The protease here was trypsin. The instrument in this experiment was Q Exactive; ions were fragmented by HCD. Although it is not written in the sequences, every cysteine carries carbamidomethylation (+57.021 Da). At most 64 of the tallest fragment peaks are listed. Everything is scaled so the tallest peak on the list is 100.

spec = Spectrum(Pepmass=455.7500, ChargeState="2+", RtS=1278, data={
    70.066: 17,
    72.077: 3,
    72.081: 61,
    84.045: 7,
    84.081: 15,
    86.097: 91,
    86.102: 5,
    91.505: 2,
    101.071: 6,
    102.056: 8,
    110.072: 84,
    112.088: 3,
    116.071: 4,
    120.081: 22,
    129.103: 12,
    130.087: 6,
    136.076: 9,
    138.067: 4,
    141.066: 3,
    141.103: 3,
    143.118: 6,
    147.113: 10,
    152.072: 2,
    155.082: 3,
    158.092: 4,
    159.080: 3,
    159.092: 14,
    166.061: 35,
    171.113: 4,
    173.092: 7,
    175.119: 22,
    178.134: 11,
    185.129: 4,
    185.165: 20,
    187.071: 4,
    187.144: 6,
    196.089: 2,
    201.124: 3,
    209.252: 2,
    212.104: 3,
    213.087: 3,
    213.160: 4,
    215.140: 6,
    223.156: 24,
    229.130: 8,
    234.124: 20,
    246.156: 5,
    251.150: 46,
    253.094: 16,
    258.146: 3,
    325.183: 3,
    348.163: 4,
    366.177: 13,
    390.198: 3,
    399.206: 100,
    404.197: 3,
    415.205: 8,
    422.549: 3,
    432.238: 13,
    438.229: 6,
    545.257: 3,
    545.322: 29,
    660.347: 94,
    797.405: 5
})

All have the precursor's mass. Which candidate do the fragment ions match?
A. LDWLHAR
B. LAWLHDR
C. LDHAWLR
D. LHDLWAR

Best fit: D
Match counts for b and y ions: 5 for A, 4 for B, 5 for C and 9 for D.

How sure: near certain
Ion assignments: y1 175.119 | y2 246.156 | y3 432.238 | y4 545.322 | y5 660.347 | y6 797.405 | y6++ 399.206 | b2 251.150 | b3 366.177 | y1-NH3 158.092 | y2-NH3 229.130 | y3-NH3 415.205 | y6-H2O++ 390.198 | b3-H2O 348.163 | a2 223.156 | int(HD) 253.094 | immonium L/I 86.097 | immonium H 110.072 | immonium R-NH3 112.088 | immonium W 159.092